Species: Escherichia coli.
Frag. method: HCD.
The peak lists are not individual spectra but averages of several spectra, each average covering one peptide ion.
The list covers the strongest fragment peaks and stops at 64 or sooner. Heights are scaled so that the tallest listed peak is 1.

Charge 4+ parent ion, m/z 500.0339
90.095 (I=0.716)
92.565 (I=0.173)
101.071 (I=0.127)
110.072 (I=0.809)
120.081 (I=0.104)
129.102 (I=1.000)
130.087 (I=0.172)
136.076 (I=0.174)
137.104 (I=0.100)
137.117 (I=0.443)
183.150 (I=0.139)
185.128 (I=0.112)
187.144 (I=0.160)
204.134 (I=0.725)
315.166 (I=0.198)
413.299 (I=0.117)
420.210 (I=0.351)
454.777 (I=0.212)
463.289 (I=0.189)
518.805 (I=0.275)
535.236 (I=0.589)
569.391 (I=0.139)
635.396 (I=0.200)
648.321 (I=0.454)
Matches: {"RGKVKPNQQVTIIDSEGK": "90%"}
Mods: none
Elemental formula: C85H149N27O28
Share of listed intensity explained: 55%
Protein's organism: Escherichia coli
Peak assignments:
90.095 (I=0.716) none
92.565 (I=0.173) none
101.071 (I=0.127) immonium Q
110.072 (I=0.809) none
120.081 (I=0.104) none
129.102 (I=1.000) y1-H2O
130.087 (I=0.172) y1-NH3
136.076 (I=0.174) none
137.104 (I=0.100) none
137.117 (I=0.443) none
183.150 (I=0.139) none
185.128 (I=0.112) none
187.144 (I=0.160) none
204.134 (I=0.725) y2
315.166 (I=0.198) y3-H2O
413.299 (I=0.117) none
420.210 (I=0.351) y4
454.777 (I=0.212) b8 2+
463.289 (I=0.189) none
518.805 (I=0.275) b9 2+
535.236 (I=0.589) y5
569.391 (I=0.139) b5
635.396 (I=0.200) none
648.321 (I=0.454) y6